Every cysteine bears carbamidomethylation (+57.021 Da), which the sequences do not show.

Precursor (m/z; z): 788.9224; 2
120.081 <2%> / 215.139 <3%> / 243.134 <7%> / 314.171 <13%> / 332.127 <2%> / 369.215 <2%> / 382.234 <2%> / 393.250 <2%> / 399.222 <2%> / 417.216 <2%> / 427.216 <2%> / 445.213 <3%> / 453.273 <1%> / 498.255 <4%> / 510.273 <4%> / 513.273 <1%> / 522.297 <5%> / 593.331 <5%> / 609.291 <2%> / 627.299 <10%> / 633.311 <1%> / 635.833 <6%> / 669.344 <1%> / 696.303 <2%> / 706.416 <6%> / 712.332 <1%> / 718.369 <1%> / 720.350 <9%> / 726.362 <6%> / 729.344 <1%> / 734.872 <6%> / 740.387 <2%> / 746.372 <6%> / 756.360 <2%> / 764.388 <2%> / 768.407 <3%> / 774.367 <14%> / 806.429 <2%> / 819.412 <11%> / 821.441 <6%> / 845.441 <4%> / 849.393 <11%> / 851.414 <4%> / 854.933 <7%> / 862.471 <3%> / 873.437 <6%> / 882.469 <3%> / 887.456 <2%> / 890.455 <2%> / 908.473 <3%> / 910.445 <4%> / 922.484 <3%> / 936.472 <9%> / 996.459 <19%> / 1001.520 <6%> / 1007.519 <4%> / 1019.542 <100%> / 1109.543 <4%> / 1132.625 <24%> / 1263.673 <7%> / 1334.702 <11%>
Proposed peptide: LEAMLPTDLAEFVK (confidence 99%)
Modifications: none | Error: +5.3 ppm | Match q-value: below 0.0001 | Neutral mass: 1575.830 Da
Marked peaks: 393.25 y3; 522.30 y4; 593.33 y5; 706.42 y6; 821.44 y7; 922.48 y8; 1019.54 y9; 510.27 y9++; 1132.63 y10; 1263.67 y11; 1334.70 y12; 243.13 b2; 314.17 b3; 445.21 b4; 215.14 a2; 417.22 a4; 332.13 int. EAM; 427.22 int. LPTD; 498.26 int. PTDLA; 627.30 int. PTDLAE; 120.08 F immonium
Likely also present: LPLLESEVGGVCLFESNAICR/3 at m/z 788.40, with 633.31 y5; 720.35 y6; 849.39 y7; 996.46 y8; 1109.54 y9

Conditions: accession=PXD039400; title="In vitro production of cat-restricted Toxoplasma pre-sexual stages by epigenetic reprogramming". The study's record names Homo sapiens and Toxoplasma gondii RH. Conditions of this sample: strain: RH AP2XII-1 mAID / AP2XI-2 mAID; material: infected human foreskin fibroblast cells; genotype: AP2XII-1 and AP2XI-2 conditional double knockdown (auxin-inducible degron); treatment: indole-3-acetic acid (AP2 depletion); time: 48 h; medium: DMEM with 10% fetal bovine serum. Cleavage enzyme: trypsin. Measurements were performed with Q Exactive HF as the instrument.